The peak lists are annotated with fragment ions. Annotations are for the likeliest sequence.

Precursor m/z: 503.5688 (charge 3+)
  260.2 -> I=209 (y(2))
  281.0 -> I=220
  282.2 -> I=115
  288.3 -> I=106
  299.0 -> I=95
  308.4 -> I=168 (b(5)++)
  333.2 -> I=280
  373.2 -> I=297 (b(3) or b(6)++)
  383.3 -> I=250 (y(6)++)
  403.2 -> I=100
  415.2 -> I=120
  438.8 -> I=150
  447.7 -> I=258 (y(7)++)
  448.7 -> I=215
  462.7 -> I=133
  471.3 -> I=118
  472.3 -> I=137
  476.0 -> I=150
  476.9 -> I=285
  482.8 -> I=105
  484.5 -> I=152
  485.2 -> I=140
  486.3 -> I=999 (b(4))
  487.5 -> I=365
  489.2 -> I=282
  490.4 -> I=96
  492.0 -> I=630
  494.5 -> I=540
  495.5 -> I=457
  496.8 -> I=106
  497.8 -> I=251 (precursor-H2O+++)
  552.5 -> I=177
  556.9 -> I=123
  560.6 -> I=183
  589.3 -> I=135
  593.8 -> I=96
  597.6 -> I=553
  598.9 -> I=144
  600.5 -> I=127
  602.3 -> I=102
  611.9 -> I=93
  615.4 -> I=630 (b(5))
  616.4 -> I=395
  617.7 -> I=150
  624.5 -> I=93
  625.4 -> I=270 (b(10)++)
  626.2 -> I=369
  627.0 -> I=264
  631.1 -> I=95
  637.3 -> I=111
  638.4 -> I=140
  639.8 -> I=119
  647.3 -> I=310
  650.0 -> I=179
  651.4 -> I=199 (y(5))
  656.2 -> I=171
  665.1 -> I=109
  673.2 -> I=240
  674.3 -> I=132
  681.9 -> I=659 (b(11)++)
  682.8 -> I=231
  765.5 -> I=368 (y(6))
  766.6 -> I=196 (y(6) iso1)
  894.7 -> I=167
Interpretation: RSELEENM(+15.99)DEIK (prob. 0.99)
Mods: oxidation on M8; Chemical formula: C60H101N17O26S; Monoisotopic mass: 1507.6824 Da; Precursor error: +1.4 ppm; Backbone bonds with an ion: 6 of 11; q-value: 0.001; Protein match: LD34181p (SA1, Q9VM62); Location: 304-315; Species: Drosophila melanogaster; Neutral mass: 1507.685 Da; Order taken from the database: R1-L4, M8-E10

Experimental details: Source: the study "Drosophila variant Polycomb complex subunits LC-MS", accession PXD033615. The analysed material came from Drosophila melanogaster. Experimental condition: material: embryo nuclear extract; time: 12 to 24 h embryos; treatment: bait Jarid2; genotype: BioTAP-tagged transgenic line; method: BioTAP-XL affinity purification. Peptides were produced with trypsin as the protease. Peptide fragmentation: CID. Fragment masses are of low resolution, good to about 0.5 m/z.